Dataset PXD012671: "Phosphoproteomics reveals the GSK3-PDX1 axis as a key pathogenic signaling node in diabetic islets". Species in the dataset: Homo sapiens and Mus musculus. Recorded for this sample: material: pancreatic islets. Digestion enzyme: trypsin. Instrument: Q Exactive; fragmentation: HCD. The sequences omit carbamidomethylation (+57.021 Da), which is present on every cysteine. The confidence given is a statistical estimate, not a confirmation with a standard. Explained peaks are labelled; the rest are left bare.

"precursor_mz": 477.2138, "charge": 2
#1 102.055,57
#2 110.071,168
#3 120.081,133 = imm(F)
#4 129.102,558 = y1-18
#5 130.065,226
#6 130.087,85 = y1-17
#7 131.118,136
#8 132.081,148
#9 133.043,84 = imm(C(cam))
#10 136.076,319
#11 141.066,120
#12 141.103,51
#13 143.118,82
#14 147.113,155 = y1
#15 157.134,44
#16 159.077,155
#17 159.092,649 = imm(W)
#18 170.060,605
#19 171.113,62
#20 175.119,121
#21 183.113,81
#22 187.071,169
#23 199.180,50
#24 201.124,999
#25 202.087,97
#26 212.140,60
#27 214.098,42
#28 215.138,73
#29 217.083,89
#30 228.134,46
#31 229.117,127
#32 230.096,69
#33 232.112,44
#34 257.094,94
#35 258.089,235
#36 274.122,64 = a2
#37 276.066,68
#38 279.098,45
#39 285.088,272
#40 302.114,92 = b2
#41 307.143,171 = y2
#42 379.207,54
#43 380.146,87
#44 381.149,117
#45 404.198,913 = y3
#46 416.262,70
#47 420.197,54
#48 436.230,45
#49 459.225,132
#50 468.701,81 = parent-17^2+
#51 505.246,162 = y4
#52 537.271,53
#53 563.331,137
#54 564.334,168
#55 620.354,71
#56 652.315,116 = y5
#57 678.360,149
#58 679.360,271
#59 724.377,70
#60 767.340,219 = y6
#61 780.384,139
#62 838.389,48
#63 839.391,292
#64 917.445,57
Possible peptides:
#1 WDFTPCK, confident, 99%
Modifications: only the fixed ones
Elemental formula: C44H60N10O12S
Explained intensity: 33%
Cleavages seen: 6 of 6
From protein: V-type proton ATPase catalytic subunit A (ATP6V1A, P38606)
Position in protein: 133-139
Order not shown by the fragments: none